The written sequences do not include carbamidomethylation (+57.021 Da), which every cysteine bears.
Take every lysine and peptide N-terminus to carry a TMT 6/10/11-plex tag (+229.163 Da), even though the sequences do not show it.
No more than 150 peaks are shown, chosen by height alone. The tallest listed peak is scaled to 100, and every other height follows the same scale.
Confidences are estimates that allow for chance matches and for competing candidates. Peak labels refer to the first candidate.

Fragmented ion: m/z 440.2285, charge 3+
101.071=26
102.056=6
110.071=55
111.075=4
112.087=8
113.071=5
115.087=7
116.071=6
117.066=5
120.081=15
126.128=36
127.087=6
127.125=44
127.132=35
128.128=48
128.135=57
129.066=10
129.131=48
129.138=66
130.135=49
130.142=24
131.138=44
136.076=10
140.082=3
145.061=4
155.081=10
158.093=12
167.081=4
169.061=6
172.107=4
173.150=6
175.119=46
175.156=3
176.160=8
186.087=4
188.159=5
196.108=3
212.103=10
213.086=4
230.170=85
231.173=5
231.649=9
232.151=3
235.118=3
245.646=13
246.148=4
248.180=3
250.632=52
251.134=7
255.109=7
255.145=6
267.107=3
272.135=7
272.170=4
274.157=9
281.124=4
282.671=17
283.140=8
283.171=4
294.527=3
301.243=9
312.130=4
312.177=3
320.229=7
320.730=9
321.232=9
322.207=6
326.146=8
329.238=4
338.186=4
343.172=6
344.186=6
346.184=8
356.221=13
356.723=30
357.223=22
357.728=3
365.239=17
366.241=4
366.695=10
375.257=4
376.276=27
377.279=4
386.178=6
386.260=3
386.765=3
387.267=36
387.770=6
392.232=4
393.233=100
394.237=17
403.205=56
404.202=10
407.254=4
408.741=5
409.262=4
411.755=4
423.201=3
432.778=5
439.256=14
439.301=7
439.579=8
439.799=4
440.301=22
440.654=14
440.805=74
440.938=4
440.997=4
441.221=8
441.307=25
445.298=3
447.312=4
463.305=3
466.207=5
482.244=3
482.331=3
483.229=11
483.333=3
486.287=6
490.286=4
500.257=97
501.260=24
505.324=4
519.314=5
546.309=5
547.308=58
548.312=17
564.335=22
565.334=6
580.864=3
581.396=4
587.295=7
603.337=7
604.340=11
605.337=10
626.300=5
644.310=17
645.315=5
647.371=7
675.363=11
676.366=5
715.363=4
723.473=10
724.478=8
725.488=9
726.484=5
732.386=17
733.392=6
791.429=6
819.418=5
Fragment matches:
- y(1), 175.12
- y(3), 346.18
- y(4), 403.21
- y(5), 500.26
- y(5)(2+), 250.63
- y(7), 644.31
- b(1), 393.23
- b(2), 490.29
- b(3), 547.31
- b(4), 675.36
- b(5), 732.39
- b(6), 819.42
- y(1)-NH3, 158.09
- y(2)-NH3, 272.14
- y(4)-NH3, 386.18
- y(5)-NH3, 483.23
- y(7)-H2O, 626.30
- b(5)-NH3, 715.36
- a(1), 365.24
- a(3), 519.31
- a(4), 647.37
- a(6), 791.43
- int GS-CO, 117.07
- int PG-CO, 127.09
- int GS, 145.06
- int PG, 155.08
- int GQ, 186.09
- int PGG, 212.10
- int PGQ, 283.14
- int PGGN, 326.15
- Q immonium, 101.07
- R-NH3 immonium, 112.09
- Y immonium, 136.08
- intact tag, 230.17
- reporter ion, 126.13
- reporter ion, 127.13
- reporter ion, 127.13
- reporter ion, 128.13
- reporter ion, 128.14
- reporter ion, 129.13
- reporter ion, 129.14
- reporter ion, 130.14
- reporter ion, 130.14
- reporter ion, 131.14
- intact tag 13C, 231.17
- y(5)(2+) 13C, 251.13
- a(1) 13C, 366.24
- b(1) 13C, 394.24
- y(5) 13C, 501.26
- b(3) 13C, 548.31
- y(7) 13C, 645.32
- b(4) 13C, 676.37
- b(5) 13C, 733.39
Candidate sequences:
- YPGQGSPGGNR	99%
Mods: only the fixed ones; Formula: C53[13C]4H88N17[15N]O18; Theoretical neutral mass: 1317.6629 Da; Error: +0.6 ppm; Bond coverage: 9 of 10; Precursor neutral mass: 1317.664 Da

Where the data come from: Organism: Canis lupus familiaris. Cerebrospinal fluid proteomes of healthy dogs, dogs with idiopathic epilepsy with or without antiepileptic medication, and dogs with seizures due to structural brain abnormalities were compared. Individual samples were TMT-labelled and multiplexed with a pooled internal standard. Proteolysis: trypsin. The spectra were recorded on Q Exactive Plus.